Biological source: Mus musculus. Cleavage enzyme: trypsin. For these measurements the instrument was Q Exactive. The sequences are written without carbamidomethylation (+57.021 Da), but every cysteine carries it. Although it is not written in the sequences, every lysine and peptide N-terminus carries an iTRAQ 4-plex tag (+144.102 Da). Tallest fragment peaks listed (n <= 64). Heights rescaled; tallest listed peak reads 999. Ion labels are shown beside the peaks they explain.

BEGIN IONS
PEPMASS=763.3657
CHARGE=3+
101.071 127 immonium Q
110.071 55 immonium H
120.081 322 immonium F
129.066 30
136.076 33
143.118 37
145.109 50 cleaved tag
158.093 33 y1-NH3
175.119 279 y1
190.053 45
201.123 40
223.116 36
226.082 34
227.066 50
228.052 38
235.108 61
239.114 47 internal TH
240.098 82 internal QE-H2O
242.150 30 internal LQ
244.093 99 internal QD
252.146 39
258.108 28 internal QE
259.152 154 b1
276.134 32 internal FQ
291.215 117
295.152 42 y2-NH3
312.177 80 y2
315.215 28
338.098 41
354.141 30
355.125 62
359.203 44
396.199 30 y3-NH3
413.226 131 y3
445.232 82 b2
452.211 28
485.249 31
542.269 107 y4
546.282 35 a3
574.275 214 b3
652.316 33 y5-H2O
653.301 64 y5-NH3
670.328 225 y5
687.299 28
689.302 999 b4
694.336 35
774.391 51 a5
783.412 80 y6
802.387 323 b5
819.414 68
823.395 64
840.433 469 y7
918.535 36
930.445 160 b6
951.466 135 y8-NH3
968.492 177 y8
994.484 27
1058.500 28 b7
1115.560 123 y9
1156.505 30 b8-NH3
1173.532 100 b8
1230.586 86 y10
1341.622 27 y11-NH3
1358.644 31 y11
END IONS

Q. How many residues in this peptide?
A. Peptide length = 17 residues.

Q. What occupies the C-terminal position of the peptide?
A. Residue: arginine (R).

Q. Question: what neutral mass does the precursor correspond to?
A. 2287.075 Da, where the mass equals 3 times (m/z − 1.00728).

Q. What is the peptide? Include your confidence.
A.
1. NWEDLQQDFQGIQETHR (99%)